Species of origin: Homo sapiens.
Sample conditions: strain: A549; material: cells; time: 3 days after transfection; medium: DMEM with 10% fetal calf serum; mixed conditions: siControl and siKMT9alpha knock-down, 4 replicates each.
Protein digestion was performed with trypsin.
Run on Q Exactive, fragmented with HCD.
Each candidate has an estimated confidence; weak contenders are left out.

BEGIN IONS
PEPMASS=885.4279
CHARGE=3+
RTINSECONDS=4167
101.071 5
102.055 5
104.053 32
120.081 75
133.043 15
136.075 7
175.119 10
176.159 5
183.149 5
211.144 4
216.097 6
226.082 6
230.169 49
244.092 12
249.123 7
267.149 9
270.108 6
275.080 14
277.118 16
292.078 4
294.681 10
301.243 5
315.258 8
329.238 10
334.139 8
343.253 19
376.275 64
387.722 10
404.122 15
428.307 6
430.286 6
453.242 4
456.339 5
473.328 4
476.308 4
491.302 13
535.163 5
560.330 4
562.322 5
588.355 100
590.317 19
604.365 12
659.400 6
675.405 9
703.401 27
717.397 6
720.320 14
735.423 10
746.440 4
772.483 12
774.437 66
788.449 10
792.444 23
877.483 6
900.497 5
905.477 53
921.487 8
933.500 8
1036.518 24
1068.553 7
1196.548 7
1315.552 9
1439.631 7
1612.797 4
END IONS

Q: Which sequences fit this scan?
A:
#1 [TMT6plex]-LSC[Carbamidomethyl]IAMMC[Carbamidomethyl]NEFFEGFPDK[TMT6plex] - strong, 90%

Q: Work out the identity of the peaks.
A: {"y3": 588.355, "imm(F)": 120.081, "b5": 774.437, "y1": 376.275, "b6": 905.477, "whole tag": 230.169, "imm(M)": 104.053, "b4": 703.401, "b7": 1036.518, "y5": 792.444, "b3": 590.317, "b1": 343.253, "int EF": 277.118, "imm(C(cam))": 133.043, "int C[Carbamidomethyl]NE": 404.122, "int C[Carbamidomethyl]N": 275.080, "y2": 491.302, "int NE": 244.092, "y3++": 294.681, "y4": 735.423, "y5-H2O++": 387.722, "a4": 675.405, "int FEG": 334.139, "y6": 921.487, "a1": 315.258, "b8": 1196.548, "y7": 1068.553, "b10": 1439.631, "int EF-CO": 249.123, "int NE-H2O": 226.082, "a6": 877.483, "b2": 430.286, "int NE-CO": 216.097, "int MC[Carbamidomethyl]NE": 535.163, "imm(E)": 102.055, "a3": 562.322, "int MC[Carbamidomethyl]": 292.078, "a5": 746.440}